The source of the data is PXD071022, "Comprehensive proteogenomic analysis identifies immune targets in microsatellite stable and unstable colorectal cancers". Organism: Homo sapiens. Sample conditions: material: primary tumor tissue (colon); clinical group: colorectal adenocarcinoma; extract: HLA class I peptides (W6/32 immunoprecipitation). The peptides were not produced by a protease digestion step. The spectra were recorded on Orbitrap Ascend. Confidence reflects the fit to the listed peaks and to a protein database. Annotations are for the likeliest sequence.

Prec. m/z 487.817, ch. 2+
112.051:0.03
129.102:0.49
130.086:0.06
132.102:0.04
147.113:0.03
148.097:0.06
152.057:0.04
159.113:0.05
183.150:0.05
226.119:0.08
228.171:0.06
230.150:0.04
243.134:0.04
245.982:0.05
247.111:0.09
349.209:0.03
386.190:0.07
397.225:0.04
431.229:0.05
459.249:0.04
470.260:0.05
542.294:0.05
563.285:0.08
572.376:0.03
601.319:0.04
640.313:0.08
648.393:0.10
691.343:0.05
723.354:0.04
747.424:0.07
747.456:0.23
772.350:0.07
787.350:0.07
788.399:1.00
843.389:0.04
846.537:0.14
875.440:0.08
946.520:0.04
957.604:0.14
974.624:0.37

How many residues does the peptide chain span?
9 amino acid residues.

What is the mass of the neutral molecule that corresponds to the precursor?
Evaluating 2 × (m/z − 1.00728) gives 973.619 Da.

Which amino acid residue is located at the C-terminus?
K = lysine.

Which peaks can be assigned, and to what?
129.102 = y1-H2O; 130.086 = y1-NH3; 147.113 = y1; 228.171 = b2; 230.150 = y2-H2O; 349.209 = y3; 648.393 = y6; 747.456 = y7; 846.537 = y8; 974.624 = parent

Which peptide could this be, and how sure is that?
KVVTVVTTK
Confidence: firm, 99%

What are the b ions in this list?
b2.

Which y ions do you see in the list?
y1, y3, y6, y7 and y8.